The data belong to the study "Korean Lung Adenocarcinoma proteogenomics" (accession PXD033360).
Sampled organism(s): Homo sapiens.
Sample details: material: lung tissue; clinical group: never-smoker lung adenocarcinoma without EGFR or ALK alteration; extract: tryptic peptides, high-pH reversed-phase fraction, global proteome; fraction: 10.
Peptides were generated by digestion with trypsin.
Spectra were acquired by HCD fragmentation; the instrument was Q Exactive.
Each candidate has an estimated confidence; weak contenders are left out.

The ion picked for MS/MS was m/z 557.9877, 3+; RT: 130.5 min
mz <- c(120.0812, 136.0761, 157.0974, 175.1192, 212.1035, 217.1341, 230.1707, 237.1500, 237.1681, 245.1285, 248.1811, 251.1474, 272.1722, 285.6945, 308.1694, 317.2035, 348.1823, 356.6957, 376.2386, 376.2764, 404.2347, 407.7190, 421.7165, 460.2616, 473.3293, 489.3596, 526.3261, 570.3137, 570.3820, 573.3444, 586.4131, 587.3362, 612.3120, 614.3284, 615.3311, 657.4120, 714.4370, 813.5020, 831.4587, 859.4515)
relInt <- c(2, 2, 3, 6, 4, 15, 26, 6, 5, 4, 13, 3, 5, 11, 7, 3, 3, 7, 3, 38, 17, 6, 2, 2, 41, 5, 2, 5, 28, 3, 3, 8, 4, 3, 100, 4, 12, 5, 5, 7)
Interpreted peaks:
* 376.2764 = y1
* 473.3293 = y2
* 237.1681 = y2^2
* 570.3820 = y3
* 285.6945 = y3^2
* 657.4120 = y4
* 714.4370 = y5
* 813.5020 = y6
* 317.2035 = b1
* 404.2347 = b2
* 615.3311 = b4
* 859.4515 = b6
* 376.2386 = a2
* 587.3362 = a4
* 831.4587 = a6
* 157.0974 = internal-VG
* 212.1035 = internal-PN
* 217.1341 = internal-PF-28
* 245.1285 = internal-PF
* 612.3120 = internal-PNPFVG
* 120.0812 = F immonium
* 230.1707 = whole tag
Rank 1: [TMT6plex]-SSPNPFVGSPPK[TMT6plex]
Probability: 99%
PTMs: a TMT 6/10/11-plex tag on the N-terminus and a TMT 6/10/11-plex tag on K12 | Error: +0.9 ppm | Backbone bonds with an ion: 9 of 11 | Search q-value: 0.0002 | Order not shown by the fragments: P3-N4, P5-F6